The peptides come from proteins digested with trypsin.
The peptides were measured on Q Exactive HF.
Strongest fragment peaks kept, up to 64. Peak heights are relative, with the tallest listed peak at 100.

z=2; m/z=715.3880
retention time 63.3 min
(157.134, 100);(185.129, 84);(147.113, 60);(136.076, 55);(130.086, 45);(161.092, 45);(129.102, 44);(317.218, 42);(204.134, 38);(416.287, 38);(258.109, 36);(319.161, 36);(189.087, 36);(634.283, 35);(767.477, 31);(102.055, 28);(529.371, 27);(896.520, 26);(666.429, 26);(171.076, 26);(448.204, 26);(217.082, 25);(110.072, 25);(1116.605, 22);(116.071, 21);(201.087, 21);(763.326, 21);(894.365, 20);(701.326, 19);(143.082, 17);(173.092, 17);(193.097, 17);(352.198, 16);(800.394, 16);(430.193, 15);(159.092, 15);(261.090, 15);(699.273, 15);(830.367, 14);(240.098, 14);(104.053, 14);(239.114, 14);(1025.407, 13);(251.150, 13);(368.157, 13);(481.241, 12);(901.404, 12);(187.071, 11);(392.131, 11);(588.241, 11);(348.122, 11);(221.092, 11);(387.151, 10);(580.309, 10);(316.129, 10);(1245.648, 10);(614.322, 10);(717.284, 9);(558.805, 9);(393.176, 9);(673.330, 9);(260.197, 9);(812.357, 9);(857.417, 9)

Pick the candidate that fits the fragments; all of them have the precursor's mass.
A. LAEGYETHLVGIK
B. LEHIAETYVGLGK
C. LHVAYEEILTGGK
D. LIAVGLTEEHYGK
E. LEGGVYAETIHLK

Candidate A, LAEGYETHLVGIK. Looking at matched b and y ions, we get 13 for A, 3 for B, 3 for C, 2 for D and 2 for E.

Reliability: 99%
Assignments:
immonium E: 102.055
immonium H: 110.072
y(1)-H2O: 129.102
y(1)-NH3: 130.086
immonium Y: 136.076
y(1): 147.113
a(2): 157.134
int AE-CO: 173.092
b(2): 185.129
int EG: 187.071
int GY-CO: 193.097
int AE: 201.087
int GY: 221.092
int TH: 239.114
int AEG-H2O: 240.098
int HL: 251.150
int AEG: 258.109
y(2): 260.197
y(3): 317.218
int THL: 352.198
int ETH: 368.157
y(4): 416.287
int ETHL: 481.241
y(5): 529.371
y(10)++: 558.805
y(11)-H2O++: 614.322
y(6): 666.429
y(7): 767.477
y(8): 896.520
b(8): 901.404
y(10): 1116.605
y(11): 1245.648
Another precursor seems to contribute: TSSEMMEWEDGK, 2+, precursor 715.28. Ions: b(2) 189.087, y(2) 204.134, y(3) 319.161, y(4) 448.204, y(5) 634.283, y(6) 763.326, y(7) 894.365, y(8) 1025.407